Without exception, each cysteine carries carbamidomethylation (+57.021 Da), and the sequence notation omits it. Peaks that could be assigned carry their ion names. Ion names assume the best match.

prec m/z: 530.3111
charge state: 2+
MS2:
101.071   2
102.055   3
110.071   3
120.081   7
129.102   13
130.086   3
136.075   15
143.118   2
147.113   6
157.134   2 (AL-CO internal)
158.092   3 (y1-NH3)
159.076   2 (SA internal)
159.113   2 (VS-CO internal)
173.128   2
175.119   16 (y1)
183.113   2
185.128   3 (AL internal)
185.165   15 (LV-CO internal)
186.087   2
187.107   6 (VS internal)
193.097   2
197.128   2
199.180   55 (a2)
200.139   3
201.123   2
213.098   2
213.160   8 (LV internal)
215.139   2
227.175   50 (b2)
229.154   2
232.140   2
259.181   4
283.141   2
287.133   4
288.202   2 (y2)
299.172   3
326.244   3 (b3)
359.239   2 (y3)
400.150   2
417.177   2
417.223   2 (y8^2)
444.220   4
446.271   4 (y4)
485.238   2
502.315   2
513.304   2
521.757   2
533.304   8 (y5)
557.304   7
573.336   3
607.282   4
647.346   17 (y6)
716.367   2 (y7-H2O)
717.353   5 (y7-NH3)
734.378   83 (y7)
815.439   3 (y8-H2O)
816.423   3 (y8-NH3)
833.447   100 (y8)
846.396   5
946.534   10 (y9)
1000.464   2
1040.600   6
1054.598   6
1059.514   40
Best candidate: LLVSNSSALR, 0.99
PTMs: none; Calculated monoisotopic mass: 1058.6084 Da; Intensity explained: 69%; Backbone bonds with an ion: 9 of 9; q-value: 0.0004; Neutral mass: 1058.608 Da; Residues the ladder does not order: none

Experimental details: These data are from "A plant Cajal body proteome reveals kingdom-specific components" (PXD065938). The sample was taken from Nicotiana benthamiana. The enzyme used for digestion was trypsin. Multiply charged fragments may be listed at their singly charged m/z, since the data were charge-deconvoluted.